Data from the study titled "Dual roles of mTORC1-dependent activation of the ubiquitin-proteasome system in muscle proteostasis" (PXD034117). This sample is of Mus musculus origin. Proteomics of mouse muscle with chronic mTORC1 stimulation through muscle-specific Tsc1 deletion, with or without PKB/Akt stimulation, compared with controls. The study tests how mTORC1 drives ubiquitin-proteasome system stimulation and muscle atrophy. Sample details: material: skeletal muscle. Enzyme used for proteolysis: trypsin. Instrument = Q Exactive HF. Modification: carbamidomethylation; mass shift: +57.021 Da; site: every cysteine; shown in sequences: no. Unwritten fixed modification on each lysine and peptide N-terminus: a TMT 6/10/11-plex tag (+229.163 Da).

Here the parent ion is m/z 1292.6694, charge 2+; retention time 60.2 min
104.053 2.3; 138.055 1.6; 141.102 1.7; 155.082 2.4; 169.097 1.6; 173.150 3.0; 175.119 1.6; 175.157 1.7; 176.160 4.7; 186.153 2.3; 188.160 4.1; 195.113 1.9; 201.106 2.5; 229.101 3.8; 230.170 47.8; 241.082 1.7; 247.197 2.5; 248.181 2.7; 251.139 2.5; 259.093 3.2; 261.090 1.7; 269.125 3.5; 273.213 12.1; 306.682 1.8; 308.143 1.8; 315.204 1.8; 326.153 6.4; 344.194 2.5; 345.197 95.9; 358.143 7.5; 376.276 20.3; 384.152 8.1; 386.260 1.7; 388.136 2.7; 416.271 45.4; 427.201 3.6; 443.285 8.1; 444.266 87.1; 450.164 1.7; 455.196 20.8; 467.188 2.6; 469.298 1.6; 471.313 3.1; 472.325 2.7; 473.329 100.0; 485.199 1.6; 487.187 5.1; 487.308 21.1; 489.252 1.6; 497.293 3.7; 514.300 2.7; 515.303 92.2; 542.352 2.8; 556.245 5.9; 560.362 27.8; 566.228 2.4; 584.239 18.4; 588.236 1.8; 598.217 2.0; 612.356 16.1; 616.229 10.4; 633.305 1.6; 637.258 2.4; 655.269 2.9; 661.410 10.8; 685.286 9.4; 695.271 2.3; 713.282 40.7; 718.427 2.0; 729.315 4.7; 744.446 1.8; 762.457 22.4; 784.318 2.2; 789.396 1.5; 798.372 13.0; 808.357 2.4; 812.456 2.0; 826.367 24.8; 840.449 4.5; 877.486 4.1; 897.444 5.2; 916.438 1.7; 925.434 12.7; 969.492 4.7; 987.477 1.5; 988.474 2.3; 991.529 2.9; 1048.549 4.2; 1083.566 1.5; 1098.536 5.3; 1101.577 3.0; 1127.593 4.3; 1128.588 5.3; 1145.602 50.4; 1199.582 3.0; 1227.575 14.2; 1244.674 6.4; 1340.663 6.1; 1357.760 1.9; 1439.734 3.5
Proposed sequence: DVAPPMEEEIVPGNDTTSPK [99%]
Modified residues: only the fixed ones; Mass error: +3.8 ppm; Cleavages seen: 18 of 19; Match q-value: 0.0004; Species: Mus musculus; Neutral mass: 2583.324 Da
Fragment assignments:
  376.276 y1
  473.329 y2
  560.362 y3
  661.410 y4
  762.457 y5
  877.486 y6
  991.529 y7
  1048.549 y8
  1145.602 y9
  1244.674 y10
  1357.760 y11
  345.197 b1
  444.266 b2
  515.303 b3
  612.356 b4
  840.449 b6
  969.492 b7
  1098.536 b8
  1227.575 b9
  1340.663 b10
  1439.734 b11
  542.352 y3-H2O
  744.446 y5-H2O
  1127.593 y9-H2O
  497.293 b3-H2O
  416.271 a2
  487.308 a3
  812.456 a6
  1199.582 a9
  141.102 AP-CO internal
  155.082 PG internal
  169.097 AP internal
  195.113 PP internal
  201.106 PM-CO internal
  229.101 PM internal
  241.082 EE-H2O internal
  259.093 EE internal
  261.090 ME internal
  269.125 PGN internal
  326.153 PPM internal
  358.143 PME internal
  384.152 PGND internal
  388.136 EEE internal
  455.196 PPME internal
  485.199 PGNDT internal
  487.187 PMEE internal
  584.239 PPMEE internal
  616.229 PMEEE internal
  713.282 PPMEEE internal
  729.315 PMEEEI internal
  104.053 imm(M)
  230.170 cleaved tag
  1128.588 y9-H2O isotope